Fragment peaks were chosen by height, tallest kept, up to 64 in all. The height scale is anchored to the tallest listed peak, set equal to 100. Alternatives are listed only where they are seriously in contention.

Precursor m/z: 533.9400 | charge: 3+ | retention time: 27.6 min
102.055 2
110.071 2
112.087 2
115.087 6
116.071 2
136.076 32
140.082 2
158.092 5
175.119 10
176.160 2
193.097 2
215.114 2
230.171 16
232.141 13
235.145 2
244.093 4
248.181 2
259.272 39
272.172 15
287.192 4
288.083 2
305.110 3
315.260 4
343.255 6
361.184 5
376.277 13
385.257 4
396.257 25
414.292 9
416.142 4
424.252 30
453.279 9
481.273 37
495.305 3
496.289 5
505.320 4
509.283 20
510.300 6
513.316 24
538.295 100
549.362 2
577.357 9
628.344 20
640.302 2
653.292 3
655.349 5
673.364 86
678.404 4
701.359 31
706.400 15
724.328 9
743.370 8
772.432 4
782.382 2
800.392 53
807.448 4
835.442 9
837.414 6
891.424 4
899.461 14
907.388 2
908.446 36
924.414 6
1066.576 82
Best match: [+229.1629]-GHGGYVGDDQIPR
Estimated probability: 99%
Formula: C66[13C]4H107N20[15N]O22
Calculated monoisotopic mass: 1598.8004 Da
Intensity explained: 62%
Protein match: 1,4-dihydroxy-2-naphthoyl-CoA synthase (menB, P23966)
Location: 79-91
Identified fragments: 110.071 is imm H, 112.087 is imm R-NH3, 136.076 is imm Y, 158.092 is y1-NH3, 175.119 is y1, 230.171 is tag ion, 244.093 is int. DQ, 272.172 is y2, 287.192 is b1, 288.083 is int. GDD, 385.257 is y3, 396.257 is a2, 416.142 is int. GDDQ, 424.252 is b2, 453.279 is a3, 481.273 is b3, 495.305 is y4-H2O, 496.289 is y4-NH3, 510.300 is a4, 513.316 is y4, 538.295 is b4, 628.344 is y5, 673.364 is a5, 701.359 is b5, 743.370 is y6, 782.382 is y7-H2O, 800.392 is y7, 899.461 is y8
Apparently also in the isolation window: [+229.1629]-LAYEEGR (2+), giving 232.141 is y2, 361.184 is y3, 414.292 is b2, 577.357 is b3, 653.292 is y5, 706.400 is b4, 724.328 is y6, 835.442 is b5

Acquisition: The sample material stems from Bacillus subtilis PY79. Experimental condition: strain: PY79; material: mature spores; extract: high pH reversed-phase peptide fraction; fraction: 1. Enzyme used for proteolysis: trypsin. Spectra from Orbitrap Fusion.